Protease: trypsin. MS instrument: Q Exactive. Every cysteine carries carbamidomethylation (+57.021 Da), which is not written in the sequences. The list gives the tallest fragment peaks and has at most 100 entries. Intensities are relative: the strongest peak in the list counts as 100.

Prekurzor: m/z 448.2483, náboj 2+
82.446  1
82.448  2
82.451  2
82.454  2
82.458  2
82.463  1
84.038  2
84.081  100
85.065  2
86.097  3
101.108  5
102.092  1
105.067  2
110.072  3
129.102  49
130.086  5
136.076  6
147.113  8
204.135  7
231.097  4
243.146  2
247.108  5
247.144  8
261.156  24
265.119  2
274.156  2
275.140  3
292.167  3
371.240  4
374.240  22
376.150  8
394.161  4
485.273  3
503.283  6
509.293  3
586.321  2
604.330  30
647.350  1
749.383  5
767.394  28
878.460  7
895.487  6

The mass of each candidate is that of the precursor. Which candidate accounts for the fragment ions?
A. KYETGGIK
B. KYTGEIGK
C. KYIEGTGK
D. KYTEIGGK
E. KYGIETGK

D, peptide KYTEIGGK.

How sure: very strong, 99%
Matched peaks: Imm-K-NH3 (84.08) | Imm-L/I (86.10) | a1 (101.11) | y1-H2O (129.10) | y1-NH3 (130.09) | Imm-Y (136.08) | y1 (147.11) | y2 (204.14) | int TE (231.10) | y3-H2O (243.15) | int YT-H2O (247.11) | y3 (261.16) | int YT (265.12) | b2-H2O (274.16) | b2-NH3 (275.14) | b2 (292.17) | y4 (374.24) | int YTE-H2O (376.15) | int YTE (394.16) | y5-H2O (485.27) | y5 (503.28) | y6-H2O (586.32) | y6 (604.33) | b7 (749.38) | y7 (767.39) | precursor (895.49)